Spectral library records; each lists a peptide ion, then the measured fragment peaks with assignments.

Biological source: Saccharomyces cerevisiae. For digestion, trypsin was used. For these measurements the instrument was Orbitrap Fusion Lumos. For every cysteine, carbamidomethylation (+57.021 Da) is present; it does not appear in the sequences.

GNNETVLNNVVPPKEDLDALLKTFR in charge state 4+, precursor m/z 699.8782
155.045	4	b2-NH3
172.072	7	b2
178.275	42	?
226.082	4	int(NE-H2O)
244.093	6	int(NE)
269.088	4	b3-NH3
286.114	5	b3
314.135	4	?
328.162	5	int(NNV)
342.178	3	int(LNN)
353.109	5	?
381.104	5	?
387.162	3	a4
398.131	5	b4-NH3
415.158	9	b4
423.236	6	y3
424.771	10	y7++
441.246	5	int(VLNN)
464.142	3	?
481.169	5	?
516.206	6	b5
540.315	5	?
548.311	39	y14+++
551.330	7	y4
652.705	4	?
657.113	4	y23++++
657.363	7	y23++++ 13C
664.415	7	y5
684.710	4	?
686.863	4	?
687.114	3	?
690.386	12	y18+++
691.120	9	?
691.369	9	?
691.618	21	?
694.882	4	?
695.377	6	prec-H2O++++
695.625	26	prec-NH3++++
695.874	36	prec-NH3++++ 13C
728.080	30	y19+++
728.414	48	y19+++ 13C
761.103	21	y20+++
773.436	12	y13++
789.445	7	?
794.786	40	y21+++
815.353	7	?
821.963	100	y14++
832.464	4	?
837.799	9	y22+++
871.497	26	y15++
875.814	12	y23+++
921.028	3	y16++
937.471	5	?
978.053	7	y17++
1035.073	11	y18++
1084.540	6	?
1091.615	6	y19++
1098.432	4	?
1171.470	3	?
1199.566	9	?
1286.550	5	?
1300.614	8	?
1545.863	5	y13
1642.918	5	y14
Conf.: secure